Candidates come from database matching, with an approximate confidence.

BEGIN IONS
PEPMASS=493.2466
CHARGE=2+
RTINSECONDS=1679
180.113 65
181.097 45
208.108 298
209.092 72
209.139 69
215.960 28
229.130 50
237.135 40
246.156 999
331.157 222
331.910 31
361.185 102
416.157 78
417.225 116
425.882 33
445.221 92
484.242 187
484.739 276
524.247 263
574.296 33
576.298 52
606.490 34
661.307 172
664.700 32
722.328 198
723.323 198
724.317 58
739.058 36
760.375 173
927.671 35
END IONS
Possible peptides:
  QPVHYDAR	99%
PTMs: none
Formula: C43H64N14O13
Calculated monoisotopic mass: 984.4777 Da
Precursor mass error: +0.9 ppm
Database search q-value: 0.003
Source protein: Helicase HerA central domain-containing protein (CT1094, Q8KDF6)
Location: 27-34
Protein's organism: Chlorobaculum tepidum
Specificity: one end was not made by the enzyme
Identified fragments: y2+ = 246.156, b2-H2O+ = 208.108, precursor-NH3++ = 484.739, y4+ = 524.247, y5++ = 331.157, b6-H2O+ = 722.328, precursor-H2O++ = 484.242, y6+ = 760.375, y5+ = 661.307, y3+ = 361.185, b4-NH3+ = 445.221, int(HYD) = 416.157, b2-NH3+ = 209.092, int(VH-CO) = 209.139, y2-NH3+ = 229.130, int(VH) = 237.135

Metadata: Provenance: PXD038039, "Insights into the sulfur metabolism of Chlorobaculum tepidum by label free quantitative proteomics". Organism of origin: Chlorobaculum tepidum TLS. Recorded for this sample: material: extracellular sulfur globules; time: 40 hours post incubation. Protein cleavage by trypsin. Method used for fragmentation: HCD.